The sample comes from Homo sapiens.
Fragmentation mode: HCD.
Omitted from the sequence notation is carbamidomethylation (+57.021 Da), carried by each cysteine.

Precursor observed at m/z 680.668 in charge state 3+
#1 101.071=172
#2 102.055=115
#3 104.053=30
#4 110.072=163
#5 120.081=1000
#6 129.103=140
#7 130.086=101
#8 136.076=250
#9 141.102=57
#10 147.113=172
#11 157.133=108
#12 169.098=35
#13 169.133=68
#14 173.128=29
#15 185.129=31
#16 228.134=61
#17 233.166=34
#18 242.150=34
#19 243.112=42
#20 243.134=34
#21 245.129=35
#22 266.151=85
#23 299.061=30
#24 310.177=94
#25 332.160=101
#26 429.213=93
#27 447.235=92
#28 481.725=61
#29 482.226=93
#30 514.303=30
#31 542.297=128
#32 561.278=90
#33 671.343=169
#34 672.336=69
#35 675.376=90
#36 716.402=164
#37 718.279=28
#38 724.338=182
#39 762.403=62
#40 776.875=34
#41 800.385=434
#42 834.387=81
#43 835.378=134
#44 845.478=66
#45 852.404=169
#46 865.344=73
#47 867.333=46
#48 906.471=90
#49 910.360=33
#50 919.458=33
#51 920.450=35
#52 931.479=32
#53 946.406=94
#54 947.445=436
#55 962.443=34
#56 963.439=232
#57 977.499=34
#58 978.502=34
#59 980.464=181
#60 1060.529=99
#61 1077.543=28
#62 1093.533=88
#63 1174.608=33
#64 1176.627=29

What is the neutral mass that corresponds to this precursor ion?
2038.982 Da, i.e. (m/z − 1.00728) × 3.

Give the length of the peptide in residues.
The peptide is 16 residues long.

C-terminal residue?
K, that is, lysine.

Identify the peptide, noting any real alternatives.
#1 PPAYIEEFLQQYNHYK - firm

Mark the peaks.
[(147.113, "y1"), (310.177, "y2"), (447.235, "y3"), (561.278, "y4"), (724.338, "y5"), (852.404, "y6"), (980.464, "y7"), (1093.533, "y8"), (266.151, "b3"), (429.213, "b4"), (542.297, "b5"), (671.343, "b6"), (800.385, "b7"), (947.445, "b8"), (1060.529, "b9"), (129.103, "y1-H2O"), (130.086, "y1-NH3"), (835.378, "y6-NH3"), (963.439, "y7-NH3"), (482.226, "y7-NH3 2+"), (514.303, "a5"), (919.458, "a8"), (141.102, "internal PA-CO"), (169.098, "internal PA"), (242.150, "internal LQ"), (243.134, "internal IE"), (332.160, "internal PAY"), (101.071, "imm Q"), (102.055, "imm E"), (110.072, "imm H"), (120.081, "imm F"), (136.076, "imm Y")]

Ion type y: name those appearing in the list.
y1, y2, y3, y4, y5, y6, y7 and y8.

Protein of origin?
Protein SDA1 homolog (SDAD1, Q9NVU7), residues 24 to 39.

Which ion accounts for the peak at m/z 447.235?
For m/z 447.235, the assignment is y3: the last 3 residues (HYK), charge 1+.